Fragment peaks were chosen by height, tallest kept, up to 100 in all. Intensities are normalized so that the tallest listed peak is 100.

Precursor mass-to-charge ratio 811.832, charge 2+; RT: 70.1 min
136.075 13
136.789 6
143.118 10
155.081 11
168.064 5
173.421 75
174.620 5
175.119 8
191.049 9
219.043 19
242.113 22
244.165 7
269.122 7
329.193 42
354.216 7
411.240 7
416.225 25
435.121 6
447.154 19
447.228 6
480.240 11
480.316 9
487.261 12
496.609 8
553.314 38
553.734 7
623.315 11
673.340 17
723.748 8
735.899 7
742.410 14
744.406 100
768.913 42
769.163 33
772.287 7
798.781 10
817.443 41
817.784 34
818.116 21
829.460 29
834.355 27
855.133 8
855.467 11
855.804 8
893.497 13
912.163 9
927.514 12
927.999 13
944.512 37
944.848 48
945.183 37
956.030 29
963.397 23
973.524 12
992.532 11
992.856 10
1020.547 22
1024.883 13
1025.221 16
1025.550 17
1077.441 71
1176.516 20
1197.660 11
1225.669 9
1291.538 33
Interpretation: GC[Carboxymethyl]IDVNEC[Carboxymethyl]WASPGR
Posterior probability: 99%
Theoretical neutral mass: 1621.6501 Da
Bond coverage: 11 of 13
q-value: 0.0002
Protein: Fibulin-2 (FBLN2, P98095)
Protein positions: 898-911
Measured neutral mass: 1621.649 Da
Order not shown by the fragments: G1-C2, P12-G13
Fragment ions: y9 (1077.441), y3 (329.193), y11 (1291.538), y7 (834.355), y4 (416.225), y8 (963.397), int(SPG) (242.113), y10 (1176.516), b4 (447.154), b2 (219.043), y6 (673.340), y5 (487.261), a2 (191.049), y1 (175.119), b7-NH3 (772.287)

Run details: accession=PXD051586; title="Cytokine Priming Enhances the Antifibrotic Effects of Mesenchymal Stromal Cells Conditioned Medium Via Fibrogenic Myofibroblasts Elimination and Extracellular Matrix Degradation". The sample originates from Homo sapiens. Experimental condition: strain: adipose-derived mesenchymal stromal cells; material: conditioned medium; treatment: none (resting); extract: proteins retained on 3 kDa filter. Protease for the digest: trypsin. The measurements were made on Orbitrap Fusion.